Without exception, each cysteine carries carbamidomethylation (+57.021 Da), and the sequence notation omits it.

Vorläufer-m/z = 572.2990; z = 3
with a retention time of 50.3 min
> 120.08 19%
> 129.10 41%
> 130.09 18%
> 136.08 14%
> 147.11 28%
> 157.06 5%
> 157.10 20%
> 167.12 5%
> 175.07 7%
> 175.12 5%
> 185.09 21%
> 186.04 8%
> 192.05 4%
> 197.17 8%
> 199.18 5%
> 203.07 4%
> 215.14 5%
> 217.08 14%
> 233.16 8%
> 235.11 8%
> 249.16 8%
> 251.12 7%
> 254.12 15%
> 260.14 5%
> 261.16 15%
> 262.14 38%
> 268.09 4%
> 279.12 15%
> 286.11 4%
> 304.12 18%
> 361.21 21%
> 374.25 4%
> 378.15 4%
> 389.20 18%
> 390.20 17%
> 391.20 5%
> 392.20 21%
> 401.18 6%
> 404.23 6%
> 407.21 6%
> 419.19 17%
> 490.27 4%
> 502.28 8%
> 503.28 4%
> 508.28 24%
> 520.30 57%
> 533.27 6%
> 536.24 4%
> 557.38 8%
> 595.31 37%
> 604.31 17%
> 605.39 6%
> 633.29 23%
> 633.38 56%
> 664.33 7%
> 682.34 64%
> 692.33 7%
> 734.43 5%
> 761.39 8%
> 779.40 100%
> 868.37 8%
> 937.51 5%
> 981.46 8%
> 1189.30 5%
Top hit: KMFLITN[Deamidated]SPSSFVDK (prob. 99%)
Precursor mass error: +6.1 ppm; Share of listed intensity explained: 85%; Protein match: 5'-nucleotidase domain-containing protein 3 (NT5DC3, Q86UY8); Position in protein: 294-308; Organism: Homo sapiens; Precursor neutral mass: 1713.875 Da
Peak annotations:
> 120.08 19% imm(F)
> 129.10 41% y1-H2O+
> 130.09 18% y1-NH3+
> 136.08 14% unassigned
> 147.11 28% y1+
> 157.06 5% internal SS-H2O
> 157.10 20% internal SP-CO
> 167.12 5% unassigned
> 175.07 7% internal SS
> 175.12 5% unassigned
> 185.09 21% internal SP
> 186.04 8% unassigned
> 192.05 4% unassigned
> 197.17 8% unassigned
> 199.18 5% unassigned
> 203.07 4% internal N[Deamidated]S
> 215.14 5% internal IT
> 217.08 14% internal TN[Deamidated]
> 233.16 8% internal FL-CO
> 235.11 8% internal SF
> 249.16 8% unassigned
> 251.12 7% internal MF-CO
> 254.12 15% unassigned
> 260.14 5% b2+
> 261.16 15% internal FL
> 262.14 38% y2+
> 268.09 4% unassigned
> 279.12 15% internal MF
> 286.11 4% internal TN[Deamidated]S-H2O
> 304.12 18% internal TN[Deamidated]S
> 361.21 21% y3+
> 374.25 4% internal FLI
> 378.15 4% unassigned
> 389.20 18% b3-H2O+
> 390.20 17% y7++
> 391.20 5% unassigned
> 392.20 21% internal MFL
> 401.18 6% unassigned
> 404.23 6% unassigned
> 407.21 6% b3+
> 419.19 17% internal PSSF
> 490.27 4% y4-H2O+
> 502.28 8% b4-H2O+
> 503.28 4% unassigned
> 508.28 24% y4+
> 520.30 57% b4+
> 533.27 6% unassigned
> 536.24 4% unassigned
> 557.38 8% unassigned
> 595.31 37% y5+
> 604.31 17% b11++
> 605.39 6% a5+
> 633.29 23% internal PSSFVD
> 633.38 56% b5+
> 664.33 7% y6-H2O+
> 682.34 64% y6+
> 692.33 7% unassigned
> 734.43 5% b6+
> 761.39 8% y7-H2O+
> 779.40 100% y7+
> 868.37 8% unassigned
> 937.51 5% unassigned
> 981.46 8% y9+
> 1189.30 5% unassigned

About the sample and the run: The sample under study is from Homo sapiens. Protease for the digest: trypsin. Fragmentation technique: HCD.